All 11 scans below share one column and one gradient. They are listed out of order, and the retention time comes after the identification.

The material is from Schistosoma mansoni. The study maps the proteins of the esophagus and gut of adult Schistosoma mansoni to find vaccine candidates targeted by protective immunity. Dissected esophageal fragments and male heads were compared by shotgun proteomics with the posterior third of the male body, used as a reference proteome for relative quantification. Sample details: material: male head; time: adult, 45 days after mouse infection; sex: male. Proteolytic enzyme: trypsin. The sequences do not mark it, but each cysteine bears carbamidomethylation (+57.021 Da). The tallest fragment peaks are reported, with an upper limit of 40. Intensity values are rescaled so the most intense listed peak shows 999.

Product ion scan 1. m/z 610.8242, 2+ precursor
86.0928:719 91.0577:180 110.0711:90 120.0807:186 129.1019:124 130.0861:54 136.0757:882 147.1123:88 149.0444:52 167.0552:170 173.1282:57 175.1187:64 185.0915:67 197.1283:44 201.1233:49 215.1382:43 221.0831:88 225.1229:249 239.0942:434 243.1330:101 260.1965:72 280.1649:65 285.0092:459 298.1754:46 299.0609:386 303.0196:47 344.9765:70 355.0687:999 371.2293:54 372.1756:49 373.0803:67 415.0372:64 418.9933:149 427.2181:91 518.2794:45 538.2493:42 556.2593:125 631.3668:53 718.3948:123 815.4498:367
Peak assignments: 147.1123 (y1 +K), 260.1965 (y2 +L), 518.2794 (y4 +EE), 631.3668 (y5 +L), 718.3948 (y6 +S), 815.4498 (y7 +P), 243.1330 (b2 +[+42.0106]-SL), 129.1019 (y1-H2O), 130.0861 (y1-NH3), 371.2293 (y3-H2O), 225.1229 (b2-H2O), 215.1382 (a2), 280.1649 (int PSL-H2O), 298.1754 (int PSL), 372.1756 (int LEE), 427.2181 (int PSLE), 556.2593 (int PSLEE), 136.0757 (immonium Y)
Proposed peptide: [+42.0106]-SLYPSLEELK
Confidence: near certain
RT: 146.4 min

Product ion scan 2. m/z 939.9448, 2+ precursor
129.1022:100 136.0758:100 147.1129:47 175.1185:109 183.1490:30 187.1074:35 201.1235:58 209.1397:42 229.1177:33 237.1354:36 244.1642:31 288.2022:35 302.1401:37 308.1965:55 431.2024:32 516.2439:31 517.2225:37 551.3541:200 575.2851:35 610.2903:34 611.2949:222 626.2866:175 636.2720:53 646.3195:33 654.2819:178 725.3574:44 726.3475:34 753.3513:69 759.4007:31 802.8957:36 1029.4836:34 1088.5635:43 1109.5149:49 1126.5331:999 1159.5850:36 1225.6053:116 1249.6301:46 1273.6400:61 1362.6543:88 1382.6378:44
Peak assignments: 175.1185 (y1 +R), 288.2022 (y2 +L), 611.2949 (y4 +YC), 1029.4836 (y8), 1126.5331 (y9 +P), 1225.6053 (y10 +V), 1362.6543 (y11 +H), 187.1074 (b2 +SV), 517.2225 (b5 +DSQ), 654.2819 (b6 +H), 753.3513 (b7 +V), 431.2024 (y3-NH3), 1109.5149 (y9-NH3), 636.2720 (b6-H2O), 626.2866 (b12-NH3++), 725.3574 (a7), 209.1397 (int HV-CO), 237.1354 (int HV), 516.2439 (int PGFVD), 136.0758 (immonium Y)
Proposed peptide: SVDSQHVPGFVDYCLR
Confidence: near certain
RT: 103.0 min

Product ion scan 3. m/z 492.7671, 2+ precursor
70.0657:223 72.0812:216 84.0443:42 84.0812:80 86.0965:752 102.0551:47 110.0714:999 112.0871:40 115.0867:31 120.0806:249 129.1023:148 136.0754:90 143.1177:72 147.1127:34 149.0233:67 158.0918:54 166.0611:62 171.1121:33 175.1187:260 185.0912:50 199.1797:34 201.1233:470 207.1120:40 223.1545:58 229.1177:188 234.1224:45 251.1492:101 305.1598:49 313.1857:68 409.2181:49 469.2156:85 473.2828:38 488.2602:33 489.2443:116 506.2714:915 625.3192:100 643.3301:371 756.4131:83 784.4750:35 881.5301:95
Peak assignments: 175.1187 (y1 +R), 409.2181 (y3 +SF), 506.2714 (y4 +P), 643.3301 (y5 +H), 756.4131 (y6 +L), 229.1177 (b2 +DL), 158.0918 (y1-NH3), 305.1598 (y2-NH3), 488.2602 (y4-H2O), 489.2443 (y4-NH3), 625.3192 (y5-H2O), 201.1233 (a2), 185.0912 (int PS), 223.1545 (int LH-CO), 251.1492 (int LH), 469.2156 (int HPSF), 70.0657 (immonium P), 86.0965 (immonium L/I), 110.0714 (immonium H), 112.0871 (immonium R-NH3), 120.0806 (immonium F)
Proposed peptide: DLLHPSFR
Confidence: near certain
RT: 72.7 min

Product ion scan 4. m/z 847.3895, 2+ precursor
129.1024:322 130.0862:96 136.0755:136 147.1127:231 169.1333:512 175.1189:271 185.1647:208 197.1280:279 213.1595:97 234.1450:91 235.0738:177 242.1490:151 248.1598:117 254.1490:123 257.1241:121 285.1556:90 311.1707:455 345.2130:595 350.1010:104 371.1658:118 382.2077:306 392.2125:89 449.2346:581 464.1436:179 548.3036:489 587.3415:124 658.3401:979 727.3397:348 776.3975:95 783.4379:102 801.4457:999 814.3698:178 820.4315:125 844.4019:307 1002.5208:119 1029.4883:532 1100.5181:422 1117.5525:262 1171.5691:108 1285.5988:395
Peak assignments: 147.1127 (y1 +K), 234.1450 (y2 +S), 392.2125 (y4 +GT), 449.2346 (y5 +G), 548.3036 (y6 +V), 801.4457 (y9 +PGV), 1002.5208 (y11 +SN), 1117.5525 (y12 +D), 235.0738 (b2 +M[+15.9949]S), 350.1010 (b3 +D), 464.1436 (b4 +N), 129.1024 (y1-H2O), 130.0862 (y1-NH3), 783.4379 (y9-H2O), 1100.5181 (y12-NH3), 254.1490 (int PGV)
Proposed peptide: M[+15.9949]SDNIDSNPGVVGGTSK
Confidence: near certain
Another precursor seems to contribute: VIPVNAAGQGEPSEPTK/2 at m/z 847.44, with 213.1595 (b2), 248.1598 (y2), 345.2130 (y3), 658.3401 (y6), 844.4019 (y8), 1029.4883 (y10), 1285.5988 (y13)
RT: 54.2 min

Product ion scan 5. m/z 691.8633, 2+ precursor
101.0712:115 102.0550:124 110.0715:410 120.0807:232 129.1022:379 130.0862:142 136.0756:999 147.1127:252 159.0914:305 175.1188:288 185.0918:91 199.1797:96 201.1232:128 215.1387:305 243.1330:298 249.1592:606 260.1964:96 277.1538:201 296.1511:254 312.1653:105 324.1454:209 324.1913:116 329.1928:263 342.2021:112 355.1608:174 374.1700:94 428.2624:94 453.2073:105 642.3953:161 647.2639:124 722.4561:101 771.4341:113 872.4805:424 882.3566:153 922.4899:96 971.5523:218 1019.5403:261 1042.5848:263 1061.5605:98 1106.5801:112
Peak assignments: 147.1127 (y1 +K), 260.1964 (y2 +L), 922.4899 (y7), 1019.5403 (y8 +P), 1106.5801 (y9 +S), 277.1538 (b2 +YL), 129.1022 (y1-H2O), 130.0862 (y1-NH3), 324.1913 (y5-H2O++), 249.1592 (a2), 355.1608 (int PEQ), 647.2639 (int PEQYE), 101.0712 (immonium Q), 102.0550 (immonium E), 136.0756 (immonium Y)
Proposed peptide: YLSPEQYEILK
Confidence: near certain
Another precursor seems to contribute: ELVAVTETIVPGR/2 at m/z 692.40, with 175.1188 (y1), 243.1330 (b2), 329.1928 (y3), 342.2021 (b3), 428.2624 (y4), 642.3953 (y6), 771.4341 (y7), 872.4805 (y8), 971.5523 (y9), 1042.5848 (y10)
RT: 104.9 min

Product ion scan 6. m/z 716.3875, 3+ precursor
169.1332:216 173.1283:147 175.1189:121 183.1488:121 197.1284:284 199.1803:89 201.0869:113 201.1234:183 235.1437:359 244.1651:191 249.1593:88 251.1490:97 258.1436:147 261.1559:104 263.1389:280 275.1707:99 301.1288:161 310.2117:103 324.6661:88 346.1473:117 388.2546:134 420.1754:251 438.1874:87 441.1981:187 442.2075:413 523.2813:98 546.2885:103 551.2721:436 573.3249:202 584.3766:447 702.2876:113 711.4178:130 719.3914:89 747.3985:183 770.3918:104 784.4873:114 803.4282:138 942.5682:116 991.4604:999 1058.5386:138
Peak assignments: 275.1707 (y2 +QK), 388.2546 (y3 +I), 244.1651 (y4++ +V), 584.3766 (y5 +P), 784.4873 (y7 +SL), 942.5682 (y9 +SA), 301.1288 (b2 +HY), 438.1874 (b3 +H), 551.2721 (b4 +L), 324.6661 (b5++ +P), 747.3985 (b6 +V), 991.4604 (b8 +ED), 258.1436 (y2-NH3), 420.1754 (b3-H2O), 169.1332 (int PV-CO), 173.1283 (int SL-CO), 197.1284 (int PV), 201.1234 (int SL), 251.1490 (int HL), 310.2117 (int LPV), 441.1981 (int PVED)
Proposed peptide: HYHLPVEDLTSASLPVIQK
Confidence: near certain
RT: 129.5 min

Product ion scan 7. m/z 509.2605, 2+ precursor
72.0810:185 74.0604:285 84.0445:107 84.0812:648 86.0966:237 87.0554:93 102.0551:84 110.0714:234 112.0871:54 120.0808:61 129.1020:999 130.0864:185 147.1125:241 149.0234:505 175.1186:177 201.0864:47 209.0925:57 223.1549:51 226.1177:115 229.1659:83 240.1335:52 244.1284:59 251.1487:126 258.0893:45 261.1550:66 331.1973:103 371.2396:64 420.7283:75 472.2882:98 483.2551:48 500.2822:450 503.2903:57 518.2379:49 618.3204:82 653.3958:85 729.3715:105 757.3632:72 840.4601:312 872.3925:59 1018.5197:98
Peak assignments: 147.1125 (y1 +K), 261.1550 (y2 +N), 518.2379 (y4 +PC), 371.2396 (b3 +RTI), 500.2822 (b4 +E), 757.3632 (b6 +PC), 129.1020 (y1-H2O), 130.0864 (y1-NH3), 244.1284 (y2-NH3), 483.2551 (b4-NH3), 472.2882 (a4), 729.3715 (a6), 74.0604 (immonium T), 84.0445 (immonium E-H2O), 84.0812 (immonium K-NH3), 86.0966 (immonium L/I), 87.0554 (immonium N), 102.0551 (immonium E), 112.0871 (immonium R-NH3)
Proposed peptide: RTIEPCNK
Confidence: near certain
RT: 12.8 min

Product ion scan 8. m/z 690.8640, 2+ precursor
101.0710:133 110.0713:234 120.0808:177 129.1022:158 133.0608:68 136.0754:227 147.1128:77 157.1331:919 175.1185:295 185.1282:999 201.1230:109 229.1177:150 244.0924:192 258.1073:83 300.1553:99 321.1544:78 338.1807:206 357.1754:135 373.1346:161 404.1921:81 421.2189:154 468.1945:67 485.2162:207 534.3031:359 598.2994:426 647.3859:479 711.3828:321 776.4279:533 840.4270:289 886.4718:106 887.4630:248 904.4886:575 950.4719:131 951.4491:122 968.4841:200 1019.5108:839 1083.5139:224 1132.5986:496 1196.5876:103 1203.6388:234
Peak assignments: 175.1185 (y1 +R), 338.1807 (y2 +Y), 485.2162 (y3 +M[+15.9949]), 598.2994 (y4 +L), 711.3828 (y5 +I), 840.4270 (y6 +E), 968.4841 (y7 +Q), 1083.5139 (y8 +D), 1196.5876 (y9 +L), 185.1282 (b2 +IA), 321.1544 (y2-NH3), 421.2189 (y3-CH4SO), 468.1945 (y3-NH3), 534.3031 (y4-CH4SO), 647.3859 (y5-CH4SO), 776.4279 (y6-CH4SO), 904.4886 (y7-CH4SO), 950.4719 (y7-H2O), 951.4491 (y7-NH3), 1019.5108 (y8-CH4SO), 1132.5986 (y9-CH4SO), 1203.6388 (y10-CH4SO), 157.1331 (a2), 201.1230 (int LD-CO), 229.1177 (int LD), 244.0924 (int DQ), 258.1073 (int QE), 300.1553 (int ALD), 357.1754 (int LDQ), 373.1346 (int DQE), 101.0710 (immonium Q), 136.0754 (immonium Y)
Proposed peptide: IALDQEILM[+15.9949]YR
Confidence: near certain
RT: 124.3 min

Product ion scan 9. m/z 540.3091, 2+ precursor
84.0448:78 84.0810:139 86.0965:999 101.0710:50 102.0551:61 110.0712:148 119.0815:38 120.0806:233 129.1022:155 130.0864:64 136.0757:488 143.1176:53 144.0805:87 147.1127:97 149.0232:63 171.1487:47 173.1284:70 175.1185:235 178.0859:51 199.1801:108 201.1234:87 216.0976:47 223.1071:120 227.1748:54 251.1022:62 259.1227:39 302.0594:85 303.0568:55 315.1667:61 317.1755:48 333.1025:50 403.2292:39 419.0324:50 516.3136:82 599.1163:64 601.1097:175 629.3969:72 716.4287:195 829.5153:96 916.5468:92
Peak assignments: 175.1185 (y1 +R), 403.2292 (y3 +LD), 516.3136 (y4 +I), 629.3969 (y5 +L), 716.4287 (y6 +S), 829.5153 (y7 +L), 916.5468 (y8 +S), 251.1022 (b2 +YS), 223.1071 (a2), 173.1284 (int SL-CO), 199.1801 (int LI-CO), 201.1234 (int SL), 227.1748 (int LI), 86.0965 (immonium L/I), 136.0757 (immonium Y)
Proposed peptide: YSLSLILDR
Confidence: near certain
RT: 123.1 min

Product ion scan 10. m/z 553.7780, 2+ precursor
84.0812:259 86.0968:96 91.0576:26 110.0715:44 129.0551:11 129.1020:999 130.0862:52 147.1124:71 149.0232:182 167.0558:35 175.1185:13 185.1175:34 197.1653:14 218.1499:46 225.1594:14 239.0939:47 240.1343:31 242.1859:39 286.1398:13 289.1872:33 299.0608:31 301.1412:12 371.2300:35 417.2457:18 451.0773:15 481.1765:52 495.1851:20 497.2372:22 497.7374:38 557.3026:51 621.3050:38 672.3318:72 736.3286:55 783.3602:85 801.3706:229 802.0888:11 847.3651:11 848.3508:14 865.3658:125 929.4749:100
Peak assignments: 147.1124 (y1 +K), 218.1499 (y2 +A), 289.1872 (y3 +A), 417.2457 (y4 +Q), 621.3050 (y6 +GM[+15.9949]), 736.3286 (y7 +D), 865.3658 (y8 +E), 497.2372 (y9++ +K), 242.1859 (b2 +LK), 371.2300 (b3 +E), 129.1020 (y1-H2O), 130.0862 (y1-NH3), 557.3026 (y6-CH4SO), 672.3318 (y7-CH4SO), 801.3706 (y8-CH4SO), 847.3651 (y8-H2O), 848.3508 (y8-NH3), 929.4749 (y9-CH4SO), 225.1594 (b2-NH3), 84.0812 (immonium K-NH3), 86.0968 (immonium L/I)
Proposed peptide: LKEDGM[+15.9949]QAAK
Confidence: near certain
RT: 11.7 min

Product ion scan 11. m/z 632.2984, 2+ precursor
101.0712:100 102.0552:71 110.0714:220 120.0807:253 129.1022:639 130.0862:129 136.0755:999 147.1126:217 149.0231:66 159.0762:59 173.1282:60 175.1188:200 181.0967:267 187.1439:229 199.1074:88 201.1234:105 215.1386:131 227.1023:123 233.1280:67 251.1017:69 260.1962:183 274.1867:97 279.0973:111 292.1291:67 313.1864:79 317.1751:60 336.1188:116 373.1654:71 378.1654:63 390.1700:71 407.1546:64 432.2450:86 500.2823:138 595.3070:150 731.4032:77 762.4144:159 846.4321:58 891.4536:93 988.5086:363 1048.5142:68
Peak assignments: 147.1126 (y1 +K), 260.1962 (y2 +L), 432.2450 (y4 +GD), 595.3070 (y5 +Y), 292.1291 (b2 +YQ), 407.1546 (b3 +D), 129.1022 (y1-H2O), 130.0862 (y1-NH3), 336.1188 (int YGD), 378.1654 (int DYV), 101.0712 (immonium Q), 136.0755 (immonium Y)
Proposed peptide: YQDYVYGDLK
Confidence: near certain
RT: 74.2 min